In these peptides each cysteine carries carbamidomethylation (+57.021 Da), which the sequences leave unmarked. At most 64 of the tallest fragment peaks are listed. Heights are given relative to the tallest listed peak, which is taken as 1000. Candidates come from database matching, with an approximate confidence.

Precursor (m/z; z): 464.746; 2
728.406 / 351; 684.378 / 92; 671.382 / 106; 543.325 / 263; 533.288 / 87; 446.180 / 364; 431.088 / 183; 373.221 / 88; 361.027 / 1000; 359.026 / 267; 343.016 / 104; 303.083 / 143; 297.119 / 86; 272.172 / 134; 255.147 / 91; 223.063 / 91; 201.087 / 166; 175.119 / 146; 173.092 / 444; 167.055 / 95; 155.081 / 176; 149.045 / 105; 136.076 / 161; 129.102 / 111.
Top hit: AEGGAGITPR
Estimated confidence: almost certain
Mods: none | Formula: C38H65N13O14 | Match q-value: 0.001 | Taxon: Aspergillus fumigatus | Precursor neutral mass: 927.477 Da
Ion assignments:
mz,ion
175.12,y1
272.17,y2
373.22,y3
543.33,y5
671.38,y7
728.41,y8
201.09,b2
255.15,y2-17
297.12,b4-18
173.09,a2

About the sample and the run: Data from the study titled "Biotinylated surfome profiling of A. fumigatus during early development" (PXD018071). The sample is from Aspergillus fumigatus CEA10. Protease used: trypsin. MS used: Q Exactive HF.